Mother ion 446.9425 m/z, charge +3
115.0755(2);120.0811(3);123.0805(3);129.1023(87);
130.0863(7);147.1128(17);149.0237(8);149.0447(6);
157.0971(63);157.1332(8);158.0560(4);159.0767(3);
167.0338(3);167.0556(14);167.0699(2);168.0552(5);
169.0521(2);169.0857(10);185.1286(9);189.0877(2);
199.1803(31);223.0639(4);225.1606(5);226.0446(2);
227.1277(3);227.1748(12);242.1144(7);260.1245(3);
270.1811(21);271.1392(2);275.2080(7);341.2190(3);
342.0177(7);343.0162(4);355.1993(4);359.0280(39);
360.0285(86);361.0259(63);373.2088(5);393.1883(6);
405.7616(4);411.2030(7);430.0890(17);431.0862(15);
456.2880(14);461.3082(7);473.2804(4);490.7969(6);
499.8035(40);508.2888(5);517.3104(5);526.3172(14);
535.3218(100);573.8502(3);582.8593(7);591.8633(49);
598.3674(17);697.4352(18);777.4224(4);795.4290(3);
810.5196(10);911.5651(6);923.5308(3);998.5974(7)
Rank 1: (+43.01)-LLASTLVHSVKK
Match probability: 99%
Other contenders: -
PTMs: carbamylation on the N-terminus
Formula: C60H107N17O17
Matched intensity: 58%
Backbone bonds with an ion: 10 of 11
Source protein: Bcl-2-associated transcription factor 1 (BCLAF1, Q9NYF8)
Location: 570-581
Species: Homo sapiens
Residues whose order the peaks leave open: S9-V10
Peaks accounted for:
115.0755(2) <none>;120.0811(3) <none>;123.0805(3) <none>;129.1023(87) <a_1+>;
130.0863(7) <y_1-NH3+>;147.1128(17) <y_1+>;149.0237(8) <none>;149.0447(6) <none>;
157.0971(63) <b_1+>;157.1332(8) <int. LA-CO>;158.0560(4) <none>;159.0767(3) <int. AS>;
167.0338(3) <none>;167.0556(14) <none>;167.0699(2) <none>;168.0552(5) <none>;
169.0521(2) <none>;169.0857(10) <none>;185.1286(9) <int. LA>;189.0877(2) <int. ST>;
199.1803(31) <none>;223.0639(4) <none>;225.1606(5) <none>;226.0446(2) <none>;
227.1277(3) <none>;227.1748(12) <none>;242.1144(7) <int. AST-H2O>;260.1245(3) <int. AST>;
270.1811(21) <b_2+>;271.1392(2) <none>;275.2080(7) <y_2+>;341.2190(3) <b_3+>;
342.0177(7) <none>;343.0162(4) <none>;355.1993(4) <none>;359.0280(39) <none>;
360.0285(86) <none>;361.0259(63) <none>;373.2088(5) <int. LAST>;393.1883(6) <none>;
405.7616(4) <y_7++>;411.2030(7) <none>;430.0890(17) <none>;431.0862(15) <none>;
456.2880(14) <y_8++>;461.3082(7) <y_4+>;473.2804(4) <none>;490.7969(6) <y_9-H2O++>;
499.8035(40) <y_9++>;508.2888(5) <none>;517.3104(5) <none>;526.3172(14) <y_10-H2O++>;
535.3218(100) <y_10++>;573.8502(3) <none>;582.8593(7) <y_11-H2O++>;591.8633(49) <y_11++>;
598.3674(17) <y_5+>;697.4352(18) <y_6+>;777.4224(4) <none>;795.4290(3) <none>;
810.5196(10) <y_7+>;911.5651(6) <y_8+>;923.5308(3) <none>;998.5974(7) <y_9+>

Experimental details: Taxon: Homo sapiens. Proteins were subjected to digestion with trypsin. Fragmentation | HCD.